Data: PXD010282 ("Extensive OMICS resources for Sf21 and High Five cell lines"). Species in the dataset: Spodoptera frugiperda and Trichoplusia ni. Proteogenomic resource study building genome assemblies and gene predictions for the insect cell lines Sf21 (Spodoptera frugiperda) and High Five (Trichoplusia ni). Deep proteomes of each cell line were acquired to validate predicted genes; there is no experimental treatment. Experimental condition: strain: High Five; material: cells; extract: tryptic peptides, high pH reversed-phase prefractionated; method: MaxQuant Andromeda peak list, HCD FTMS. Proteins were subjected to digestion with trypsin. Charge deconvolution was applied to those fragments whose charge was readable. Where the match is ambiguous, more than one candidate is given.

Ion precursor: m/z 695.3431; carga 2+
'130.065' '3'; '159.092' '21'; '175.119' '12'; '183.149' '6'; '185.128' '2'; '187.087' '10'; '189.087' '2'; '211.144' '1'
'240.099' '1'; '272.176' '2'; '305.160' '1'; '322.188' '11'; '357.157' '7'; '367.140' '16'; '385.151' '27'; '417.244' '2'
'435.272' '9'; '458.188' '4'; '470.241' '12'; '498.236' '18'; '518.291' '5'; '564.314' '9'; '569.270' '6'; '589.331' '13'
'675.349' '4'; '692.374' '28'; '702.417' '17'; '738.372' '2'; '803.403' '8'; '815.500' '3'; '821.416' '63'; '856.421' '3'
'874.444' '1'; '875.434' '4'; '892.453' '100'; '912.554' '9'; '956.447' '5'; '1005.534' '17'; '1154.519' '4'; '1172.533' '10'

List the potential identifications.
1) (pyro)-QSWLAEQEIFR - 0.99

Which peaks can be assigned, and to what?
175.119 (y1), 322.188 (y2), 435.272 (y3), 564.314 (y4), 692.374 (y5), 821.416 (y6), 892.453 (y7), 1005.534 (y8), 385.151 (b3), 498.236 (b4), 569.270 (b5), 305.160 (y2-NH3), 675.349 (y5-NH3), 803.403 (y6-H2O), 874.444 (y7-H2O), 875.434 (y7-NH3), 367.140 (b3-H2O), 357.157 (a3), 470.241 (a4), 185.128 (internal LA), 458.188 (internal AEQE), 159.092 (W immonium)

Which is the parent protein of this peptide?
Serine/threonine-protein kinase receptor (LOC118269523, A0A2H1VND3, Spodoptera frugiperda), residues 276 to 286 (shared; other genes: 1).

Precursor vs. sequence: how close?
Theoretical m/z 695.3435; mass error -0.6 ppm.

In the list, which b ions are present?
b3, b4 and b5.

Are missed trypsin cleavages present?
Missed sites: 0.